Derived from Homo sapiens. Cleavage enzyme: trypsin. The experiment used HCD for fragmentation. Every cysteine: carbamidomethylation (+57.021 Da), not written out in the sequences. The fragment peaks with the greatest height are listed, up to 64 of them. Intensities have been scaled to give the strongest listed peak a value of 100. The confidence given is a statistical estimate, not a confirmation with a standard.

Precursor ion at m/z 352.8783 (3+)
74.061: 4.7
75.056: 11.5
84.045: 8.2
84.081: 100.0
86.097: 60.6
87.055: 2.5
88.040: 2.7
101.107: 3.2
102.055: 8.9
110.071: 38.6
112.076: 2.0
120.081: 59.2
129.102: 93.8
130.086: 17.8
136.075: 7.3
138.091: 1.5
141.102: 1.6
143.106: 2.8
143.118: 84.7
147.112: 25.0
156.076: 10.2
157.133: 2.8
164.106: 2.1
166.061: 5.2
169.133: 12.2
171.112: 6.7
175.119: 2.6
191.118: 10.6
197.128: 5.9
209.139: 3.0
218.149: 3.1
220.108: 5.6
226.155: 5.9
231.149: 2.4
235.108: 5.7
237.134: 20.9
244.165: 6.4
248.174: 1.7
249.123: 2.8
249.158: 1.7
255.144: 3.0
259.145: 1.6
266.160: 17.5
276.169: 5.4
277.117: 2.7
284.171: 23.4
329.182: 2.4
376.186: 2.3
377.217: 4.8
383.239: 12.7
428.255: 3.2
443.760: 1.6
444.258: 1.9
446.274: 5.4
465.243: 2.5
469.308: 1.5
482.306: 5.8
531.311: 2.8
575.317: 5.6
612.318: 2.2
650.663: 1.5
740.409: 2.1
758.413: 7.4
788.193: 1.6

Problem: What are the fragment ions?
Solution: 74.06 y1 2+; 84.05 imm E-H2O; 84.08 imm K-NH3; 86.10 imm L/I; 101.11 imm K; 102.06 imm E; 110.07 imm H; 120.08 imm F; 129.10 y1-H2O; 130.09 y1-NH3; 141.10 b3-H2O 2+; 143.12 a2; 147.11 y1; 171.11 b2; 209.14 int(VH-CO); 237.13 int(VH); 248.17 int(KF-CO); 249.12 int(FE-CO); 266.16 y2-H2O; 276.17 int(KF); 277.12 int(FE); 284.17 y2; 329.18 b6-NH3 2+; 376.19 int(FEV); 383.24 y3; 443.76 y7 2+; 446.27 b4; 465.24 int(EVVH); 482.31 y4; 575.32 b5; 740.41 y6-H2O; 758.41 y6

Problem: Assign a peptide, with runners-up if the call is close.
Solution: GIKFEVVHK
Match confidence: 0.99

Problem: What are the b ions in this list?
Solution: b2, b4 and b5.

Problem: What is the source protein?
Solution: Coiled-coil and C2 domain-containing protein 1A (CC2D1A, Q6P1N0), residues 733 to 741.

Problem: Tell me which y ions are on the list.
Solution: y1, y2, y3, y4, y6 and y7.